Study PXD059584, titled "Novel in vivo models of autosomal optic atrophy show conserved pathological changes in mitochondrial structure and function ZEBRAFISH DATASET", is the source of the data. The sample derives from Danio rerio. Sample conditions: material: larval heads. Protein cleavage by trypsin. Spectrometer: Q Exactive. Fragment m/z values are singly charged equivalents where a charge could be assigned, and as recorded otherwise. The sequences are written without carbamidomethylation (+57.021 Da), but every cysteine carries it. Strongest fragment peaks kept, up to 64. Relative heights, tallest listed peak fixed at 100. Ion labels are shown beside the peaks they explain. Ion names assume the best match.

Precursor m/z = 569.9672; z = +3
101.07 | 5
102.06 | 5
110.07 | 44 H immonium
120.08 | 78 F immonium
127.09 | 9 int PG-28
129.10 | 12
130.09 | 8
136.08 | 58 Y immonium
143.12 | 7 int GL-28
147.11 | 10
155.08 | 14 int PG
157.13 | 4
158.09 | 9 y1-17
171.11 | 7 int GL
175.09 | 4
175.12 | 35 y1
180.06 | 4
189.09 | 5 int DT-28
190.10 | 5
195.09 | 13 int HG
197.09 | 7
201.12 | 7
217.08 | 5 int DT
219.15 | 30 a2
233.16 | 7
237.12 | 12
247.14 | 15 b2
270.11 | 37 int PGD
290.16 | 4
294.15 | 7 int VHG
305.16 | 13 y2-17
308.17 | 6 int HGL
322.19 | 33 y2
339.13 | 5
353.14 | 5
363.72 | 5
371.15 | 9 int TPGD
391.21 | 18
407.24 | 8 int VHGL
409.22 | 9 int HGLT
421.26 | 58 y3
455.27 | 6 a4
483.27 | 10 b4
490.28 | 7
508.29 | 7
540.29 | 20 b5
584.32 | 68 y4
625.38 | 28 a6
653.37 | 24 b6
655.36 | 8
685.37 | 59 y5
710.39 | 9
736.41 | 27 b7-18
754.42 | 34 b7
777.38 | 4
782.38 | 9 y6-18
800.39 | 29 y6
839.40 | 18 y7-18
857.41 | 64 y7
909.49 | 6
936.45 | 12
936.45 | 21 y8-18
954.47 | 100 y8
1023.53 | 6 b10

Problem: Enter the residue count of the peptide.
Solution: A total of 15 residues.

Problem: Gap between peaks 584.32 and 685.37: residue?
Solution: The spacing of 101.05 matches threonine (T), whose residue mass is 101.05.

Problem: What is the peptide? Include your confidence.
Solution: FVVHGLTPGDTYVFR (very high)

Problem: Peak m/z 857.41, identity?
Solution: You are looking at y7 at m/z 857.41, which corresponds to the last 7 residues (GDTYVFR), charge 1+.

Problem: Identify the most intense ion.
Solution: m/z 954.47: y8, the last 8 residues (PGDTYVFR), charge 1+.

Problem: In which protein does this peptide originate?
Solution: Myomesin 2a (myom2a, E7EYE1), residues 638 to 652.

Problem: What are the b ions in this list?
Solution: b2, b4, b5, b6, b7 and b10.